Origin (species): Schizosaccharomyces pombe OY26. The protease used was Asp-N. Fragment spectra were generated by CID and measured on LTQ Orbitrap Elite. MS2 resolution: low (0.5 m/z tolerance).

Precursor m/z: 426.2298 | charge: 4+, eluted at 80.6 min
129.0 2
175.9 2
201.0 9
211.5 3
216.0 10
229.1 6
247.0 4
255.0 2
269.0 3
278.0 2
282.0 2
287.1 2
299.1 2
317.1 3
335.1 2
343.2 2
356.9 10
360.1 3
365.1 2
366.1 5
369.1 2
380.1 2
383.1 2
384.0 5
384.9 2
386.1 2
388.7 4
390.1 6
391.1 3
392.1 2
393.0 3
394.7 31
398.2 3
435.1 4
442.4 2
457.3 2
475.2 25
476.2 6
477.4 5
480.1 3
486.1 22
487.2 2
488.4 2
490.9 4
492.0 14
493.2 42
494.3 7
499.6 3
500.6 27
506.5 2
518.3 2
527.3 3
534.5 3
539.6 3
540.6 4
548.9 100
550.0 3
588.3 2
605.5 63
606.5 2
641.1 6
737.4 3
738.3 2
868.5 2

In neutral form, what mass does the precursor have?
1700.890 Da, i.e. (m/z − 1.00728) × 4.

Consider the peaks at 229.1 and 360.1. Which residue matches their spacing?
Spacing 131.0 -> methionine (M), residue mass 131.0.

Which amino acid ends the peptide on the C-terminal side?
S (serine).

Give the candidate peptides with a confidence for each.
DLMKNLHFPLASKTS, probability 99%

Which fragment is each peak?
ion	m/z
a2	201.0
b2	229.1
y3-H2O	317.1
b3	360.1
y5-H2O	475.2
y13-H2O+++ or y9-NH3++	486.1
y13+++ or b8-NH3++	492.0
y5	493.2
b8++	500.6
b9++	548.9
y6-H2O	588.3
b10++	605.5
y13++	737.4